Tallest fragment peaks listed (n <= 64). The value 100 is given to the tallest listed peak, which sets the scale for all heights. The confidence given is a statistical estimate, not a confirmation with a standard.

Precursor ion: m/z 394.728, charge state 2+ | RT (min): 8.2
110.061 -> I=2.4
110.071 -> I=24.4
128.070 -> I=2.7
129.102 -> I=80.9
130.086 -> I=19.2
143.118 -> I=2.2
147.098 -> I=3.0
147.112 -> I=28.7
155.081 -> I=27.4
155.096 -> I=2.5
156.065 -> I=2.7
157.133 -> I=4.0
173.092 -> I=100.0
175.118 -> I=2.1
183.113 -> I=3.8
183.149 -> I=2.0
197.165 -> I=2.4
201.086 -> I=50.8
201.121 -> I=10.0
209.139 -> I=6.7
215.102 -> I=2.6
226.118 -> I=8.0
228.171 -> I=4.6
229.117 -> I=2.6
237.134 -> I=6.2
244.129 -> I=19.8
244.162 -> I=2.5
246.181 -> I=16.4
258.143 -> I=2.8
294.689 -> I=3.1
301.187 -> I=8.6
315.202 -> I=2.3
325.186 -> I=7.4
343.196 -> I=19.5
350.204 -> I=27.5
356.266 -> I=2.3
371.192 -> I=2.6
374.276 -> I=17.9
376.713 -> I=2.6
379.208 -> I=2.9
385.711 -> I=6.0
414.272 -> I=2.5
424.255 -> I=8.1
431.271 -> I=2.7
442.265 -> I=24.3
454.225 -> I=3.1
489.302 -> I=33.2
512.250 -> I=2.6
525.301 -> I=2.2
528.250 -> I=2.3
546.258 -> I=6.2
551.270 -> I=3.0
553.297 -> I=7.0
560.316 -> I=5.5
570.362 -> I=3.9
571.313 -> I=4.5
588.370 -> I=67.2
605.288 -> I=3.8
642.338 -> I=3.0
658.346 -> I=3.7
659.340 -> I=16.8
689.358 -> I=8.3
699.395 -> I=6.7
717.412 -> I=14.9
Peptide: AEVDKVK
Est. probability: 99%
PTMs: none
Cleavages seen: 6 of 6
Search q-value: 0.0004
Organism: Homo sapiens
Precursor neutral mass: 787.441 Da
Residues whose order the peaks leave open: none
Annotated peaks:
ion	m/z
y1	147.112
y2	246.181
y3	374.276
y4	489.302
y5	588.370
y5 2+	294.689
y6	717.412
b2	201.086
b6	642.338
y1-H2O	129.102
y1-NH3	130.086
y2-H2O	228.171
y3-H2O	356.266
y5-H2O	570.362
y6-H2O	699.395
y6-H2O 2+	350.204
a2	173.092
int EV-CO	201.121
int VD	215.102
int EV	229.117
int DK	244.129
int VDK	343.196
int VDKV	442.265

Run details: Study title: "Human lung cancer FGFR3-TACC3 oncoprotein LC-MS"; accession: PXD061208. Sample organism: Homo sapiens. Conditions of this sample: strain: A549; material: cell lysate immunoprecipitate; genotype: FGFR3 overexpression; extract: anti-FLAG immunoprecipitation. Protein cleavage by trypsin. The measurements used Orbitrap Exploris 480 as the mass spectrometer and HCD for fragmentation.